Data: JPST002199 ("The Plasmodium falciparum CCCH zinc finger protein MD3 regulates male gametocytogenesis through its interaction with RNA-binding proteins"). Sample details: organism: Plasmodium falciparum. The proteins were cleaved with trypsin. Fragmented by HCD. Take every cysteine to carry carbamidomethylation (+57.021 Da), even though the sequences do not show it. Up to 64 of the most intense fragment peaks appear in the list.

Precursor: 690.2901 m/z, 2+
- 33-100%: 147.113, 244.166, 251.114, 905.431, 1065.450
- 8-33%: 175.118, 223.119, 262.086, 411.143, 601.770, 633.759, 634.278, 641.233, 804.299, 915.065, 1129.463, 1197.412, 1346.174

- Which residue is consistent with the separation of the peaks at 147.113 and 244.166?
  The two peaks differ by 97.053; this matches proline (P), residue mass 97.053.

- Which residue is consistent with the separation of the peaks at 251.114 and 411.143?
  Observed difference: 160.029. Matching residue: cysteine (C) with carbamidomethylation. Residue mass: 160.031.

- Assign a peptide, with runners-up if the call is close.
  [Acetyl]-AHCTEYM[Oxidation]NAPK 0.99

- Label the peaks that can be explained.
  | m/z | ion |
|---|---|
| 244.166 | y2 |
| 251.114 | b2 |
| 905.431 | y8-CH4SO |
| 147.113 | y1 |
| 601.770 | y10-CH4SO++ |
| 1129.463 | y9 |
| 804.299 | b6 |
| 411.143 | b3 |
| 223.119 | a2 |
| 641.233 | b5 |
| 262.086 | internal CT |
| 633.759 | y10++ |

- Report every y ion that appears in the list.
  y1, y2, y9 and y10.

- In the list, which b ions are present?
  b2, b3, b5 and b6.

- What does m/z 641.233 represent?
  m/z 641.233 is b5: the first 5 residues (AHCTE), charge 1+.